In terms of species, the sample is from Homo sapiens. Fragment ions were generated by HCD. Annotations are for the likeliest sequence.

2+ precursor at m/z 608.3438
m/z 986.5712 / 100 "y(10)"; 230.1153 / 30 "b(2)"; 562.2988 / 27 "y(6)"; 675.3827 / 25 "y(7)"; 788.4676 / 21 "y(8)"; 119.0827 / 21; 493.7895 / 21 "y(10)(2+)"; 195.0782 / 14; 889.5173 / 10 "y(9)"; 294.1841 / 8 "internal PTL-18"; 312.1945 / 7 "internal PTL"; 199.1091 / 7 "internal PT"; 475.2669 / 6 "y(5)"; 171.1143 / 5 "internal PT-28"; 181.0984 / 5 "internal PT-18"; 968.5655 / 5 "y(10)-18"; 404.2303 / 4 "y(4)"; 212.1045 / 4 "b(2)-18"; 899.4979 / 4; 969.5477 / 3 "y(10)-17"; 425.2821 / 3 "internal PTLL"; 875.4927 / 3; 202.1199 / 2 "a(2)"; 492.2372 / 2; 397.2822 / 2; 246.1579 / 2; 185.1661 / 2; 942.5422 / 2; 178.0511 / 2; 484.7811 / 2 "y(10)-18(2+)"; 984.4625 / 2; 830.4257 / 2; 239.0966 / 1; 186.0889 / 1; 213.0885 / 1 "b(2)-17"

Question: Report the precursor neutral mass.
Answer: First m/z − 1.00728, then × 2: 1214.673 Da.

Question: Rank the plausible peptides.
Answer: TQPTLLSATAGR - 0.99

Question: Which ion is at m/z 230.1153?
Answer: m/z 230.1153: b(2), the first 2 residues (TQ), charge 1+.